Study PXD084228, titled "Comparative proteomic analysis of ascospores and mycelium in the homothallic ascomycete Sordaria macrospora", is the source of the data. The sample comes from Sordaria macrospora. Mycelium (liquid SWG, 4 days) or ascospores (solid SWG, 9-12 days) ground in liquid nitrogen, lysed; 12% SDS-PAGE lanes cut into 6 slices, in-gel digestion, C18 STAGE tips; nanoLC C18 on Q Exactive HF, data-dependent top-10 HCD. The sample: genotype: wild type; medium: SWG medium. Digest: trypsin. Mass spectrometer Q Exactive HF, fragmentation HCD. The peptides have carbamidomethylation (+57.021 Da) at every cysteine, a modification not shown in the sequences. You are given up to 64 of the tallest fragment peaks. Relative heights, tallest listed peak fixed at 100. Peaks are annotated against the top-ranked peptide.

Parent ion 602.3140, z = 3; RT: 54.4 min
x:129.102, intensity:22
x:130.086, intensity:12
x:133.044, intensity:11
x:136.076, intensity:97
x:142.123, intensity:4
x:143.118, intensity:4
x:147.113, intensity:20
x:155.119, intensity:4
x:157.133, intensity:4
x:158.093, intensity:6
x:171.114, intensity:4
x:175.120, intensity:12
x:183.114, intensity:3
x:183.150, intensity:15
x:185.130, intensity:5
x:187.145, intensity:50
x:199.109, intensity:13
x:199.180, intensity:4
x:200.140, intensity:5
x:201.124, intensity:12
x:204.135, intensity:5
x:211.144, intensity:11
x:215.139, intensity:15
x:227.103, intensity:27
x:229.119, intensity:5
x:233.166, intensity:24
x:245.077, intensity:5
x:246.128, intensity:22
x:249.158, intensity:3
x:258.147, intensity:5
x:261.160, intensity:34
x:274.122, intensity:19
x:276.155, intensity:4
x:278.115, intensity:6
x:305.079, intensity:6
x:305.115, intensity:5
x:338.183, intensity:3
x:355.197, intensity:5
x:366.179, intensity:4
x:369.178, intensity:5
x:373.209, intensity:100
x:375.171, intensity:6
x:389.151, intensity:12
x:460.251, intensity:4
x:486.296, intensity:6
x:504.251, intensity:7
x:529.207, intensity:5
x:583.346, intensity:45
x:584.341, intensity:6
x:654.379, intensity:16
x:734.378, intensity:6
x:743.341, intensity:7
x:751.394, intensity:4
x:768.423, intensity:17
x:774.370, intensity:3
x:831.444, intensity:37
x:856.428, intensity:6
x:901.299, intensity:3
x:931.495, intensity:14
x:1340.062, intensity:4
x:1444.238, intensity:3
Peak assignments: y1 = 147.113, y2 = 276.155, y3 = 373.209, y4 = 486.296, y5 = 583.346, y6 = 654.379, y7 = 768.423, y8 = 931.495, b2 = 215.139, b3 = 375.171, y1-H2O = 129.102, y1-NH3 = 130.086, y2-H2O = 258.147, y3-H2O = 355.197, y7-NH3 = 751.394, b7-H2O = 743.341, b8-H2O = 856.428, a2 = 187.145, PL-CO internal = 183.150, PE-CO internal = 199.109, LD-CO internal = 201.124, PL internal = 211.144, PE internal = 227.103, LD internal = 229.119, IC-CO internal = 246.128, IC internal = 274.122, YN internal = 278.115, CLD internal = 389.151, Imm-C(cam) = 133.044, Imm-Y = 136.076
First choice: TICLDGTLYNAPLPEK, probability 99%
Modifications: only the fixed ones; Molecular formula: C80H129N19O26S; Calculated mass: 1803.9077 Da; Error: +6.9 ppm; Intensity explained: 73%; Cleavages seen: 10 of 15; Source protein: S-adenosyl-L-methionine-dependent methyltransferase (SMACR_09840, A0A8S8Z961); Neutral mass: 1803.920 Da; Residues whose order the peaks leave open: T1-I2, L4-L8